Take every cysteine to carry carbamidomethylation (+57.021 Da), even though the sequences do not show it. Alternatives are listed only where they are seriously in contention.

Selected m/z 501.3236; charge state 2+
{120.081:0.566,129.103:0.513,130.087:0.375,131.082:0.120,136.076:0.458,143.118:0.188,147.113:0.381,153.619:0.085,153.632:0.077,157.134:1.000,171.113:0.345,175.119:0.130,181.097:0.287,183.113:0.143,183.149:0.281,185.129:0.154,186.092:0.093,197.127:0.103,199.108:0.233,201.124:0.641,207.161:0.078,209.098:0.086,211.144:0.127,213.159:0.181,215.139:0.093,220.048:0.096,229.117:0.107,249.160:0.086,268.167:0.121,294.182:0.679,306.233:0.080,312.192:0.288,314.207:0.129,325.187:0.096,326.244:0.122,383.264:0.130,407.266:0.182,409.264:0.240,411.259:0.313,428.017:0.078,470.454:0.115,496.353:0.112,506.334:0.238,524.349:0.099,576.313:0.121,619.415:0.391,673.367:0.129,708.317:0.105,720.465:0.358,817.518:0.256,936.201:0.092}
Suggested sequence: AIPTLVLFK
Confidence in the match: 0.99
PTMs: none
Monoisotopic mass: 1000.6321 Da
Mass error: +0.5 ppm
Share of listed intensity explained: 69%
Bonds covered: 7 of 8
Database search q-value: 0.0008
Precursor neutral mass: 1000.633 Da
Residues whose order the peaks leave open: A1-I2
Assigned peaks:
a2: 157.134
y2: 294.182
imm(F): 120.081
y1-H2O: 129.103
y5: 619.415
y1: 147.113
y1-NH3: 130.087
y6: 720.465
PT-CO internal: 171.113
PTLV internal: 411.259
IPT internal: 312.192
PT-H2O internal: 181.097
IP-CO internal: 183.149
y7: 817.518
y7++: 409.264
y4: 506.334
PT internal: 199.108
y3: 407.266
LV internal: 213.159
b2: 185.129
TLV internal: 314.207
IP internal: 211.144
LVL internal: 326.244
TL-H2O internal: 197.127
PTLVL internal: 524.349
TL internal: 215.139

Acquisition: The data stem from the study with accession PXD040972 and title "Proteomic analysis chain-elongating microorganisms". Sample details: organism: Clostridium kluyveri-dominated enrichment culture; material: cell pellet; medium: mineral medium. The protease used was trypsin. Spectra were recorded on Q Exactive using HCD fragmentation.